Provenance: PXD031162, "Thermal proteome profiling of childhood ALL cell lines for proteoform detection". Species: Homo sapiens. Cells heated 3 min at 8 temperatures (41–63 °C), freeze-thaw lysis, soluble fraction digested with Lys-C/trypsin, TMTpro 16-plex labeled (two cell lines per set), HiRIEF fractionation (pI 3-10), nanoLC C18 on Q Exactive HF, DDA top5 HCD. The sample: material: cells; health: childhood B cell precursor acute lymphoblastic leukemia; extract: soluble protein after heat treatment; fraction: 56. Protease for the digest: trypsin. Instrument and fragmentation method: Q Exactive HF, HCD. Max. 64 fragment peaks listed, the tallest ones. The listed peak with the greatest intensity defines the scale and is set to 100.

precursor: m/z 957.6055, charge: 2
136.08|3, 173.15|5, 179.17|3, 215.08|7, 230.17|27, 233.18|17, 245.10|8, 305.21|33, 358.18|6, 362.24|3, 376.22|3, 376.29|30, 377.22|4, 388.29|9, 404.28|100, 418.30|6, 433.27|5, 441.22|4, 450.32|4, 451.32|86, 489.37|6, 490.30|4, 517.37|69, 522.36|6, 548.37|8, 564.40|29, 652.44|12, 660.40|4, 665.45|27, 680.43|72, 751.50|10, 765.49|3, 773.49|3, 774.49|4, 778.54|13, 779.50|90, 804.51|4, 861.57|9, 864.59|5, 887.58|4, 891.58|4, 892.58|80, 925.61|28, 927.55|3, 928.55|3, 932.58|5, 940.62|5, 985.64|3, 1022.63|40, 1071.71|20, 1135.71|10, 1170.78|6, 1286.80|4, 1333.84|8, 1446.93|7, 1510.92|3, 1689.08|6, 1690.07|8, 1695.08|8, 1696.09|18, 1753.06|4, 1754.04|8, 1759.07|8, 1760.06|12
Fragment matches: 451.32 = y1 | 564.40 = y2 | 665.45 = y3 | 778.54 = y4 | 1022.63 = y6 | 1135.71 = y7 | 1510.92 = y10 | 404.28 = b1 | 517.37 = b2 | 680.43 = b3 | 779.50 = b4 | 892.58 = b5 | 861.57 = y5-CH4SO | 1071.71 = y7-CH4SO | 1170.78 = y8-CH4SO | 1333.84 = y9-CH4SO | 1446.93 = y10-CH4SO | 1286.80 = b9-CH4SO | 376.29 = a1 | 489.37 = a2 | 652.44 = a3 | 751.50 = a4 | 864.59 = a5 | 925.61 = p-CH4SO²⁺ | 245.10 = internal PM(ox) | 358.18 = internal LPM(ox) | 376.22 = internal IYV | 136.08 = Imm-Y | 305.21 = tag ion
Top hit: (tmtpro)-VIYVLPM(ox)LTIK(tmtpro), 99%
Chemical formula: C79[13C]14H158N14[15N]4O21S; Mass error: +2.3 ppm; Protein's organism: Homo sapiens; Precursor neutral mass: 1913.196 Da; Order not shown by the fragments: P6-M7